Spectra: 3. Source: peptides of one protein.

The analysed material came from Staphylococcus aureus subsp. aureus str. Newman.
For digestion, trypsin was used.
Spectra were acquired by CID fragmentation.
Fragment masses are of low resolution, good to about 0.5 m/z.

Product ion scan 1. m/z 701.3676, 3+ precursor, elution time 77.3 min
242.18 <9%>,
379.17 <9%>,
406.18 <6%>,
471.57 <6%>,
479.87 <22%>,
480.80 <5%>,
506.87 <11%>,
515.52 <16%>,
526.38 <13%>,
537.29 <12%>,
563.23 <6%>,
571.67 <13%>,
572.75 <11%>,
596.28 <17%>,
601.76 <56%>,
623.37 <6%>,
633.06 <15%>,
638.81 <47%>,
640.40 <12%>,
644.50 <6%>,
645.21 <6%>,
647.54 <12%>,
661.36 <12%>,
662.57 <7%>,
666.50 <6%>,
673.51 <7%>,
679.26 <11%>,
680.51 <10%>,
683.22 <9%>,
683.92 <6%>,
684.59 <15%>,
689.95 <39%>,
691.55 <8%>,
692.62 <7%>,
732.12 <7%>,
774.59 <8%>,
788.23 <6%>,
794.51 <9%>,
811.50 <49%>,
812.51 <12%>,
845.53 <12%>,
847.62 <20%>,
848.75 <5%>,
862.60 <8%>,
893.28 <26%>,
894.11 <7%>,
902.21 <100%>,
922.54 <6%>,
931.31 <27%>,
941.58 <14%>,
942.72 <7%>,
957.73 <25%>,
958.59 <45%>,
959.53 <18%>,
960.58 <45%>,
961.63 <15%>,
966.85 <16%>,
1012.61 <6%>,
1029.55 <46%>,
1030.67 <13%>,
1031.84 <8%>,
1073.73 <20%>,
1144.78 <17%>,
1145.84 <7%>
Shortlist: {"GIEPNK[Label:13C(6)15N(2)]AEIIAFNGNFHGR[Label:13C(6)15N(4)]": 0.99}
Fragment ions:
242.18 <9%> <y2>,
379.17 <9%> <?>,
406.18 <6%> <?>,
471.57 <6%> <?>,
479.87 <22%> <y8 2+>,
480.80 <5%> <?>,
506.87 <11%> <?>,
515.52 <16%> <y9 2+>,
526.38 <13%> <y4>,
537.29 <12%> <b10 2+>,
563.23 <6%> <?>,
571.67 <13%> <?>,
572.75 <11%> <?>,
596.28 <17%> <?>,
601.76 <56%> <y16 3+>,
623.37 <6%> <y5-NH3>,
633.06 <15%> <?>,
638.81 <47%> <?>,
640.40 <12%> <y5>,
644.50 <6%> <?>,
645.21 <6%> <?>,
647.54 <12%> <b6>,
661.36 <12%> <?>,
662.57 <7%> <?>,
666.50 <6%> <?>,
673.51 <7%> <?>,
679.26 <11%> <?>,
680.51 <10%> <y6-NH3>,
683.22 <9%> <?>,
683.92 <6%> <y12-H2O 2+>,
684.59 <15%> <?>,
689.95 <39%> <?>,
691.55 <8%> <?>,
692.62 <7%> <?>,
732.12 <7%> <b14 2+>,
774.59 <8%> <?>,
788.23 <6%> <?>,
794.51 <9%> <y7-NH3>,
811.50 <49%> <y7>,
812.51 <12%> <y7 13C>,
845.53 <12%> <?>,
847.62 <20%> <b8>,
848.75 <5%> <b8 13C>,
862.60 <8%> <b16 2+>,
893.28 <26%> <?>,
894.11 <7%> <?>,
902.21 <100%> <y16 2+>,
922.54 <6%> <?>,
931.31 <27%> <b17 2+>,
941.58 <14%> <y8-NH3>,
942.72 <7%> <?>,
957.73 <25%> <y17-H2O 2+>,
958.59 <45%> <y8>,
959.53 <18%> <?>,
960.58 <45%> <b9>,
961.63 <15%> <b9 13C>,
966.85 <16%> <y17 2+>,
1012.61 <6%> <y9-NH3>,
1029.55 <46%> <y9>,
1030.67 <13%> <y9 13C>,
1031.84 <8%> <?>,
1073.73 <20%> <b10>,
1144.78 <17%> <b11>,
1145.84 <7%> <b11 13C>

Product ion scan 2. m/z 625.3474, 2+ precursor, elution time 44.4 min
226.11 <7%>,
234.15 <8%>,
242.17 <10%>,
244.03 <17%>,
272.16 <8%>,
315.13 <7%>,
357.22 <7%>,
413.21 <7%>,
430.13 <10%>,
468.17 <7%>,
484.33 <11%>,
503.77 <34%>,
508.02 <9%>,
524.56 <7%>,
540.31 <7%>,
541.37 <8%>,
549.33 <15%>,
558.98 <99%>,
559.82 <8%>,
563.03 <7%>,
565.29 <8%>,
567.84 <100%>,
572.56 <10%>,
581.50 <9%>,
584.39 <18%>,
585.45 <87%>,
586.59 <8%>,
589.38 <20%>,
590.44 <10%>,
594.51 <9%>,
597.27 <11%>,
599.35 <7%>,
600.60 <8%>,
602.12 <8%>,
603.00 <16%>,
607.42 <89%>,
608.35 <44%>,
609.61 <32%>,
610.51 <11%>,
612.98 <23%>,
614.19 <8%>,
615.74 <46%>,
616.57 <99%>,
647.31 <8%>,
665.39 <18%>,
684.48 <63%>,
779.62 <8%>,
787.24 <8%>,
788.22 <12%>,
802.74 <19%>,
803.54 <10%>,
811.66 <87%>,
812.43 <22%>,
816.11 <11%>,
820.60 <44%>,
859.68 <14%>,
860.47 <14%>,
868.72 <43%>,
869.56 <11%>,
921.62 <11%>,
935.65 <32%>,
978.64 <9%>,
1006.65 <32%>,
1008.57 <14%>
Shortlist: {"DQADK[Label:13C(6)15N(2)]VTLVSR[Label:13C(6)15N(4)]": 0.99}
Fragment ions:
226.11 <7%> <b2-H2O>,
234.15 <8%> <?>,
242.17 <10%> <?>,
244.03 <17%> <b2>,
272.16 <8%> <y2>,
315.13 <7%> <b3>,
357.22 <7%> <?>,
413.21 <7%> <b4-NH3>,
430.13 <10%> <b4>,
468.17 <7%> <?>,
484.33 <11%> <y4>,
503.77 <34%> <y9 2+>,
508.02 <9%> <?>,
524.56 <7%> <?>,
540.31 <7%> <?>,
541.37 <8%> <?>,
549.33 <15%> <b5-NH3>,
558.98 <99%> <?>,
559.82 <8%> <?>,
563.03 <7%> <?>,
565.29 <8%> <?>,
567.84 <100%> <y10 2+>,
572.56 <10%> <?>,
581.50 <9%> <?>,
584.39 <18%> <?>,
585.45 <87%> <y5>,
586.59 <8%> <y5 13C>,
589.38 <20%> <?>,
590.44 <10%> <?>,
594.51 <9%> <?>,
597.27 <11%> <?>,
599.35 <7%> <?>,
600.60 <8%> <?>,
602.12 <8%> <?>,
603.00 <16%> <?>,
607.42 <89%> <?>,
608.35 <44%> <?>,
609.61 <32%> <?>,
610.51 <11%> <?>,
612.98 <23%> <?>,
614.19 <8%> <?>,
615.74 <46%> <?>,
616.57 <99%> <parent-H2O 2+>,
647.31 <8%> <b6-H2O>,
665.39 <18%> <b6>,
684.48 <63%> <y6>,
779.62 <8%> <?>,
787.24 <8%> <?>,
788.22 <12%> <?>,
802.74 <19%> <?>,
803.54 <10%> <?>,
811.66 <87%> <?>,
812.43 <22%> <?>,
816.11 <11%> <?>,
820.60 <44%> <y7>,
859.68 <14%> <?>,
860.47 <14%> <?>,
868.72 <43%> <?>,
869.56 <11%> <?>,
921.62 <11%> <?>,
935.65 <32%> <y8>,
978.64 <9%> <b9>,
1006.65 <32%> <y9>,
1008.57 <14%> <?>

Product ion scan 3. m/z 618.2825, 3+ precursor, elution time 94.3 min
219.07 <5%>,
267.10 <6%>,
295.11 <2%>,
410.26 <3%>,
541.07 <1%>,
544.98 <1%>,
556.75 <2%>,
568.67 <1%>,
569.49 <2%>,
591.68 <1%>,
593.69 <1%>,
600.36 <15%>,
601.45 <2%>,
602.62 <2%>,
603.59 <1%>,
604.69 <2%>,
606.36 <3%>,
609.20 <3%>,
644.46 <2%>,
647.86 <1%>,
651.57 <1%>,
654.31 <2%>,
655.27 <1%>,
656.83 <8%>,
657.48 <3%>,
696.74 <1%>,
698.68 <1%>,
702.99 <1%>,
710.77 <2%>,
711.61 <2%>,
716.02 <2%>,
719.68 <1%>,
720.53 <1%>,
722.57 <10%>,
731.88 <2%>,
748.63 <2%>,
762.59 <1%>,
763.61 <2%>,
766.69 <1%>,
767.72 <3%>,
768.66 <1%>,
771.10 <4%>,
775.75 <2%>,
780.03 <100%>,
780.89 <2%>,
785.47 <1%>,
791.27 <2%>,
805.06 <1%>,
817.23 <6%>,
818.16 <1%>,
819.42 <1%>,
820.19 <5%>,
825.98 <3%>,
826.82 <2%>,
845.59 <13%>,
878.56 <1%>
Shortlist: {"YMDMLSAYSAVNQGHR[Label:13C(6)15N(4)]": 0.99}
Fragment ions:
219.07 <5%> <?>,
267.10 <6%> <a2>,
295.11 <2%> <b2>,
410.26 <3%> <b3>,
541.07 <1%> <?>,
544.98 <1%> <?>,
556.75 <2%> <y10 2+>,
568.67 <1%> <?>,
569.49 <2%> <?>,
591.68 <1%> <?>,
593.69 <1%> <?>,
600.36 <15%> <y11 2+>,
601.45 <2%> <?>,
602.62 <2%> <?>,
603.59 <1%> <?>,
604.69 <2%> <?>,
606.36 <3%> <?>,
609.20 <3%> <?>,
644.46 <2%> <?>,
647.86 <1%> <?>,
651.57 <1%> <?>,
654.31 <2%> <?>,
655.27 <1%> <?>,
656.83 <8%> <y12 2+>,
657.48 <3%> <?>,
696.74 <1%> <?>,
698.68 <1%> <?>,
702.99 <1%> <?>,
710.77 <2%> <?>,
711.61 <2%> <?>,
716.02 <2%> <?>,
719.68 <1%> <?>,
720.53 <1%> <?>,
722.57 <10%> <y13 2+>,
731.88 <2%> <?>,
748.63 <2%> <?>,
762.59 <1%> <?>,
763.61 <2%> <?>,
766.69 <1%> <?>,
767.72 <3%> <?>,
768.66 <1%> <?>,
771.10 <4%> <?>,
775.75 <2%> <?>,
780.03 <100%> <y14 2+>,
780.89 <2%> <?>,
785.47 <1%> <?>,
791.27 <2%> <?>,
805.06 <1%> <?>,
817.23 <6%> <?>,
818.16 <1%> <?>,
819.42 <1%> <?>,
820.19 <5%> <?>,
825.98 <3%> <b15-H2O 2+>,
826.82 <2%> <?>,
845.59 <13%> <y15 2+>,
878.56 <1%> <?>

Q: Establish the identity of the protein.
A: Ornithine aminotransferase 2 (rocD2, P60297).

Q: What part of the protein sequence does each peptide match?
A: YMDMLSAYSAVNQGHR (42-57), DQADKVTLVSR (67-77), GIEPNKAEIIAFNGNFHGR (126-144).

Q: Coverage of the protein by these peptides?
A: Together they cover 46 out of 396 residues (12%).